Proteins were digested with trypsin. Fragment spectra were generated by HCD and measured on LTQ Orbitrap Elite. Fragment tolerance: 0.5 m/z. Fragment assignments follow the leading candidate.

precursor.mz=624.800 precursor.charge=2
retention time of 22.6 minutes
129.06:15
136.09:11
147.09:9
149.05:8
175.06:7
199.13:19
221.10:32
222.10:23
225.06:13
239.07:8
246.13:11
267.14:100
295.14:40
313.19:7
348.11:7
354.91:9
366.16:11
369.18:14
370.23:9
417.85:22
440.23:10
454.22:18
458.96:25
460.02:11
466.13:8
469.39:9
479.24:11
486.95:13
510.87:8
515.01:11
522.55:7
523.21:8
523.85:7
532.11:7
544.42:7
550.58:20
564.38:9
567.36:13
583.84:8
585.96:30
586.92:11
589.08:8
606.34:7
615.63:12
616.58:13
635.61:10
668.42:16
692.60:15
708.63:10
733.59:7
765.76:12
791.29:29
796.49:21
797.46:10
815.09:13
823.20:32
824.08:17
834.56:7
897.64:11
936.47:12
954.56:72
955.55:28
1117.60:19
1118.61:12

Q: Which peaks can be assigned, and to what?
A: 267.14 a2, 954.56 y10, 295.14 b2, 955.55 y10 isotope, 796.49 y8, 1117.60 y11, 454.22 y4, 668.42 y6, 129.06 y1-H2O, 567.36 y5, 1118.61 y11 isotope, 897.64 y9, 136.09 imm. Y, 797.46 y8 isotope, 147.09 y1

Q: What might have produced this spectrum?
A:
1) MYGTGATIYGSK, secure

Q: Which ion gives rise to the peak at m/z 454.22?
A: m/z 454.22 is assigned as y4, that is, the last 4 residues (YGSK), charge 1+.

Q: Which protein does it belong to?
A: cellulase (Ccel_1207, B8I0I9, Ruminiclostridium cellulolyticum), residues 457 to 468.

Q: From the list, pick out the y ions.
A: y1, y4, y5, y6, y8, y9, y10 and y11.